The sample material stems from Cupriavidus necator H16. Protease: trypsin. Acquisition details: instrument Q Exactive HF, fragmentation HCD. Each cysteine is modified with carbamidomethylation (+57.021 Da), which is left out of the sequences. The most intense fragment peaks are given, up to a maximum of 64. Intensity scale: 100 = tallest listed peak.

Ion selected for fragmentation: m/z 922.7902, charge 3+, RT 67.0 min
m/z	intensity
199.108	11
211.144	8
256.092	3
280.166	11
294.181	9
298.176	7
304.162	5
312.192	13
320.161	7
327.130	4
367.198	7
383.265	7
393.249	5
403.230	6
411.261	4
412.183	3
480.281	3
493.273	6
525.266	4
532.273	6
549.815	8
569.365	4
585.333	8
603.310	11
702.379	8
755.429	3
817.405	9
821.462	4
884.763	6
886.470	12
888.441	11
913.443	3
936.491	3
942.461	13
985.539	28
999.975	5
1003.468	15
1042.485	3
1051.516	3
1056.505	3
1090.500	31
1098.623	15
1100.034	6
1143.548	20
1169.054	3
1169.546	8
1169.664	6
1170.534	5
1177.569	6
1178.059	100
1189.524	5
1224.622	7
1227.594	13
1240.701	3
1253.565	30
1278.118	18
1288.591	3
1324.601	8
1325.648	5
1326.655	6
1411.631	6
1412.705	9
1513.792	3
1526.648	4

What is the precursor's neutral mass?
By the relation M = (m/z − 1.00728) × 3, M is 2765.349 Da.

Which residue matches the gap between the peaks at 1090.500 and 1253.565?
That is a gap of 163.065, so it matches tyrosine (Y) (residue mass 163.063).

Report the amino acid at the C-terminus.
R (arginine).

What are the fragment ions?
y2 +ER (304.16), y3 +V (403.23), y4 +E (532.27), y5 +A (603.31), y6 +V (702.38), y7 +D (817.41), y8 +A (888.44), y9 +D (1003.47), y10 +S (1090.50), y11 +Y (1253.57), y12 +A (1324.60), y13 +S (1411.63), y14 +D (1526.65), b5 (569.37), b7 +DA (755.43), b8 +M (886.47), b9 +V (985.54), b9²⁺ (493.27), b10 +I (1098.62), b10²⁺ (549.82), b11 +A (1169.66), b11²⁺ (585.33), b12 +A (1240.70), b15 +DSA (1513.79)

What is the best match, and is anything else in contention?
#1 KLDLVDAMVIAADSAYSDADVAEVER: confident